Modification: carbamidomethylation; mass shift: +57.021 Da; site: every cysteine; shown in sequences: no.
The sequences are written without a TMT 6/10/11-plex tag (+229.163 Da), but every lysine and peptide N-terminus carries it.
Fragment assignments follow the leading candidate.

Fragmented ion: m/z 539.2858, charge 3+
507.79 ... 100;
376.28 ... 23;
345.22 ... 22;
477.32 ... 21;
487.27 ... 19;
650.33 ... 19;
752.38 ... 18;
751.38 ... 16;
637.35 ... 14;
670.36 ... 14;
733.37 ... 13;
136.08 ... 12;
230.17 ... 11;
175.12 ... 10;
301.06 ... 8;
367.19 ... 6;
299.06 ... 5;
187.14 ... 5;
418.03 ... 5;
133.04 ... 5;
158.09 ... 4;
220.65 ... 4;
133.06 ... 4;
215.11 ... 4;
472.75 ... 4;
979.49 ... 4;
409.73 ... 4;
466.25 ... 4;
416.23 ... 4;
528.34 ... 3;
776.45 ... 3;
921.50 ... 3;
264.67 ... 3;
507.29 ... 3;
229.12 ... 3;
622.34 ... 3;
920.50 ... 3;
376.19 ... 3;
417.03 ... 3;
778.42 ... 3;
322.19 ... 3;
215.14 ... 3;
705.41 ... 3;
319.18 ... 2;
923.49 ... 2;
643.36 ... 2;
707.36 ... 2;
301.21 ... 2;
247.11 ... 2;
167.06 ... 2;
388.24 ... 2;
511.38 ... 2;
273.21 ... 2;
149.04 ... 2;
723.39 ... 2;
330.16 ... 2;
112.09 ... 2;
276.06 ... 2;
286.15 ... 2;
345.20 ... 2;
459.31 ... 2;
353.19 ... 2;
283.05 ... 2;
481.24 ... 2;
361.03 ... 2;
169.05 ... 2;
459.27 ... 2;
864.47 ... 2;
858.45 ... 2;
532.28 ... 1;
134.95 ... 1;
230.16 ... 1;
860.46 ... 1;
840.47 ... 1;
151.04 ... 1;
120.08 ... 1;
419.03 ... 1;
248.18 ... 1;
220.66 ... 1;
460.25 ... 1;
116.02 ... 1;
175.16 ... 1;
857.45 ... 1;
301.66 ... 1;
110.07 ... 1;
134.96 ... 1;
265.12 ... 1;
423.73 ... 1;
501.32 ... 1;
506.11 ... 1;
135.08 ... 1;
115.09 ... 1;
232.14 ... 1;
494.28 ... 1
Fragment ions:
- 133.04: immonium C(cam)
- 136.08: immonium Y
- 230.16: y2-H2O 2+
- 230.17: whole tag
- 319.18: y3 2+
- 330.16: internal TLD
- 345.20: b1
- 376.28: y1
- 388.24: a2
- 416.23: b2
- 459.27: a3
- 459.31: y2-H2O
- 477.32: y2
- 487.27: b3
- 622.34: a4
- 637.35: y3
- 650.33: b4
- 723.39: a5
- 733.37: b5-H2O
- 751.38: b5
- 752.38: y4
- 864.47: b6
- 979.49: b7
Putative peptide: DAAYTLDCTK
Match confidence: 99%
PTMs: only the fixed ones | Calculated mass: 1614.8329 Da

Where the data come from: The biological material was derived from Oceanidesulfovibrio marinus. The sample: run type: fraction series; strain: CS1; material: cells. Cleaved with trypsin. Mass spectrometer Q Exactive Plus, fragmentation HCD.